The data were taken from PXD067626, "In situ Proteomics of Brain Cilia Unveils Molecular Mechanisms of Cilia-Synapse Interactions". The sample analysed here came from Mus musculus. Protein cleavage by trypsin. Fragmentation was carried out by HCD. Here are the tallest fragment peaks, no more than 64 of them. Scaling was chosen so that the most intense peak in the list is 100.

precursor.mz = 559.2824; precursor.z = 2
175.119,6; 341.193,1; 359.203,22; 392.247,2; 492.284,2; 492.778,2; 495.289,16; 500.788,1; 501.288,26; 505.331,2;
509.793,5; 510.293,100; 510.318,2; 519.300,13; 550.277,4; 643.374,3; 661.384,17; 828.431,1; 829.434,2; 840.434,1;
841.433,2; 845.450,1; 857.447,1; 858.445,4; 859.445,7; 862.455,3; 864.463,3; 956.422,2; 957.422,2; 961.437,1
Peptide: (tmtpro)-SLSS(ph)PSR
Probability: 90%
Close rivals: (tmtpro)-SLS(ph)SPSR [5%]
Elemental formula: C37[13C]7H78N11[15N]2O18P
Error: +0.1 ppm
Matched intensity: 60%
Bonds covered: 4 of 6
Protein match: Calcium-transporting ATPase (Atp2b2, S4R1C4)
Observed mass: 1116.550 Da
Cleavage: one end was not made by the enzyme
Order not shown by the fragments: S3-S4, P5-S6
Labelled peaks (top candidate): 175.12 = y1, 341.19 = y3-H2O, 359.20 = y3, 392.25 = b1, 505.33 = b2, 510.29 = parent-H3PO4++, 550.28 = parent-H2O++, 661.38 = b4-H3PO4